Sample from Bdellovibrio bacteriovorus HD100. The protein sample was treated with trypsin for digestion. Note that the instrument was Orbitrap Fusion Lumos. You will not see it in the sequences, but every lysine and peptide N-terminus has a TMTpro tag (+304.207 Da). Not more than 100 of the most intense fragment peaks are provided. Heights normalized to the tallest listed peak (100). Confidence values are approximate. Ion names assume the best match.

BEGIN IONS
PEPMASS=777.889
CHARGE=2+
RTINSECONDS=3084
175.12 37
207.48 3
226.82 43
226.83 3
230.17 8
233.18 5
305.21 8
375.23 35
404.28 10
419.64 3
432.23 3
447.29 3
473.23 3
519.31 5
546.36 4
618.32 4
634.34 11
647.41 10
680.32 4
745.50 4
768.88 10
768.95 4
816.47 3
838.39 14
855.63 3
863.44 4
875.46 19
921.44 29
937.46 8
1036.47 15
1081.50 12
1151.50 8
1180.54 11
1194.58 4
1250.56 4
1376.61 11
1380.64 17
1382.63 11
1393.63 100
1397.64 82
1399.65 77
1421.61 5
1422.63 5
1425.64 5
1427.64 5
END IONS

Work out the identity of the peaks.
y1 +R (175.12), y3 +LS (375.23), y8 (921.44), y9 +D (1036.47), y10 +D (1151.50), b1 +V (404.28), b2 +D (519.31), b3 +D (634.34), b5 +TQ (863.44), b8 +AMD (1180.54), y4-NH3 (473.23), parent-H2O(2+) (768.88), cleaved tag (305.21)

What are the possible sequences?
VDDTQAMDLSR (99%)

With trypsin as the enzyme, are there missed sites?
Count: 0.

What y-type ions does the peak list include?
y1, y3, y8, y9 and y10.

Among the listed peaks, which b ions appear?
b1, b2, b3, b5 and b8.